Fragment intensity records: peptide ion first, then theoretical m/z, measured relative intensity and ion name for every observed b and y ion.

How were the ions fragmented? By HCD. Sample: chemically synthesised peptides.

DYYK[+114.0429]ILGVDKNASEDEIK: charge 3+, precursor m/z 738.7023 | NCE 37
147.113 100 y1+
260.197 64 y2+
279.098 62 b2+
389.239 17 y3+
442.161 13 b3+
504.266 23 y4+
517.262 11 y9++
624.309 13 y11++
633.309 21 y5+
652.820 25 y12++
709.362 28 y13++
720.341 67 y6+
765.904 22 y14++
791.378 69 y7+
905.421 83 y8+
1033.516 41 y9+
1034.497 11 b17++
1148.543 45 y10+
1304.633 38 y12+
1417.717 25 y13+

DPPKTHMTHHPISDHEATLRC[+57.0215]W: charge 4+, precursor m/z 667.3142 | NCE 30
213.087 13 b2+
521.229 12 y3+
536.753 14 y8++
541.256 14 y13+++
577.939 10 b15+++
586.943 7 y14+++
591.777 9 b10++
620.625 4 y15+++
620.953 16 b16+++
634.313 72 y4+
637.783 7 y10++
640.304 4 b11++
644.632 6 b17+++
709.992 9 y17+++
735.361 32 y5+
740.362 23 b13++
742.851 100 y12++
743.674 10 y18+++
786.372 13 y19+++
797.875 7 b14++
806.398 61 y6+
811.381 16 y13++
818.723 75 y20+++
935.440 25 y7+
1045.488 4 b9+
1072.499 4 y8+
1274.558 4 y10+

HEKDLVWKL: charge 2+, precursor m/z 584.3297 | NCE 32
132.102 8 y1+
260.197 76 y2+
267.109 60 b2+
395.204 7 b3+
446.276 28 y3+
454.735 13 b7++
510.231 19 b4+
518.782 32 b8++
623.315 47 b5+
722.383 100 b6+
901.551 25 y7+
908.462 88 b7+
1030.593 14 y8+

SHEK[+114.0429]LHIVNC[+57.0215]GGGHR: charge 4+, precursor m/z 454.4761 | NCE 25
156.593 5 y2++
175.119 11 y1+
185.103 11 y3++
213.614 19 y4++
225.098 37 b2+
242.125 8 y5++
312.178 14 y2+
322.140 21 y6++
369.199 38 y3+
369.514 7 y10+++
379.162 11 y7++
391.544 8 b9+++
423.714 34 b6++
426.221 100 y4+
428.696 18 y8++
463.895 7 b11+++
480.257 24 b7++
483.242 71 y5+
529.791 26 b8++
530.935 26 y13+++
586.812 88 b9++
643.273 12 y6+
666.828 10 b10++
757.316 8 y7+

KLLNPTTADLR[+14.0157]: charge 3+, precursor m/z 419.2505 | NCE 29
189.135 12 y1+
242.186 3 b2+
244.645 2 y4++
302.219 100 y2+
355.270 8 b3+
394.219 2 y7++
417.246 23 y3+
469.313 26 b4+
488.283 26 y4+
566.366 2 b5+
589.330 83 y5+
667.414 2 b6+
690.378 6 y6+

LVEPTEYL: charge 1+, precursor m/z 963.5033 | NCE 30
132.102 10 y1+
213.160 23 b2+
295.165 23 y2+
342.202 10 b3+
424.208 5 y3+
540.303 7 b5+
622.308 100 y5+
669.345 10 b6+
751.351 8 y6+

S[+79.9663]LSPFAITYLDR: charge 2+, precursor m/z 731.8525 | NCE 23
175.119 3 y1+
281.090 28 b2+
290.146 5 y2+
368.122 44 b3+
403.230 5 y3+
548.295 100 y9++
566.293 9 y4+
591.811 32 y10++
612.243 4 b5+
667.341 39 y5+
780.425 21 y6+
796.364 5 b7+
851.462 15 y7+
897.412 1 b8+
998.531 5 y8+
1095.583 96 y9+
1182.615 7 y10+

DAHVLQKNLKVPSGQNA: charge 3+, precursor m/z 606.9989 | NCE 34
187.071 35 b2+
204.098 32 y2+
324.130 100 b3+
396.722 3 b7++
423.199 64 b4+
453.743 10 b8++
510.285 7 b9++
536.283 33 b5+
573.263 11 y6+
574.333 9 b10++
623.867 23 b11++
664.341 23 b6+
715.909 8 b13++
744.420 7 b14++
792.436 10 b7+
800.426 5 y8+
808.449 16 b15++
906.479 4 b8+
1019.563 8 b9+
1147.658 5 b10+
1246.727 8 b11+

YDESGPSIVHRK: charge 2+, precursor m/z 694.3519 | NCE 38
147.113 7 y1+
279.098 100 b2+
303.214 26 y2+
408.140 19 b3+
418.759 21 y7++
440.273 59 y3+
447.269 22 y8++
490.785 13 y9++
539.341 75 y4+
652.425 31 y5+
739.457 38 y6+
836.510 83 y7+
893.532 87 y8+
980.564 88 y9+
1109.606 38 y10+
1224.633 29 y11+

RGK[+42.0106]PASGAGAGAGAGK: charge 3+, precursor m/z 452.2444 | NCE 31
147.113 5 y1+
192.621 20 b3++
204.134 17 y2+
214.130 1 b2+
241.148 18 b4++
266.148 3 y7++
275.171 8 y3+
276.666 19 b5++
320.182 14 b6++
330.177 3 y9++
332.193 27 y4+
348.693 12 b7++
384.235 100 b3+
403.230 12 y5+
412.722 5 b9++
460.251 71 y6+
481.288 3 b4+
486.249 1 y13++
531.289 23 y7+
552.325 32 b5+
588.310 86 y8+
639.357 15 b6+
659.347 17 y9+
696.379 64 b7+
716.369 25 y10+
767.416 10 b8+
803.401 18 y11+
824.437 19 b9+
874.438 2 y12+

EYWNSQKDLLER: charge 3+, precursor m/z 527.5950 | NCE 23
175.119 3 y1+
209.126 3 y3++
265.668 2 y4++
293.113 5 b2+
304.162 14 y2+
387.229 11 y6++
417.246 39 y3+
451.259 5 y7++
494.775 49 y8++
530.330 11 y4+
551.796 100 y9++
644.836 100 y10++
726.367 7 y11++
773.452 2 y6+